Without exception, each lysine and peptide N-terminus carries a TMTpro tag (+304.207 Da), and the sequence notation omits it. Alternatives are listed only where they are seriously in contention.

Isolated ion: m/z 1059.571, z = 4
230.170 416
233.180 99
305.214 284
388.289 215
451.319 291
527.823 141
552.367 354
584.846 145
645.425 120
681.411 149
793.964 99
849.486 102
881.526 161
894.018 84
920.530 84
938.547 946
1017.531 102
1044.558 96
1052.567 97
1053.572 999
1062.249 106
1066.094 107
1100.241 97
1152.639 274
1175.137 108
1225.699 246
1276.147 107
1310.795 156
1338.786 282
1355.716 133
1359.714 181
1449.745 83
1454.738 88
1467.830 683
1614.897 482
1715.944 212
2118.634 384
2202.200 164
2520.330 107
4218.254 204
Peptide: TKSENGLEFTSSGSANTETTKVN(deam)GSLETK (99%)
Modified residues: deamidation on N23
Calculated monoisotopic mass: 4234.2599 Da
Explained intensity: 70%
Measured neutral mass: 4234.255 Da
Fragment annotation: y7 1053.572, y6 938.547, b8 1467.830, b9 1614.897, y2 552.367, y1 451.319, tag ion 305.214, b7 1338.786, y8 1152.639, b6 1225.699, b10 1715.944, y15 2202.200, y5 881.526, a7 1310.795, y3 681.411, b5(2+) 584.846, b4(2+) 527.823, y14(2+) 1066.094, y19 2520.330, b14(2+) 1017.531, y6-18 920.530, y11(2+) 894.018

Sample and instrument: Species of origin: Mus musculus. Conditions of this sample: strain: C57BL/6J; genotype: wild type; mixed in run: ages 6, 15, 24 and 30 months. The peptides come from proteins digested with trypsin. MS/MS acquired on Orbitrap Fusion Lumos.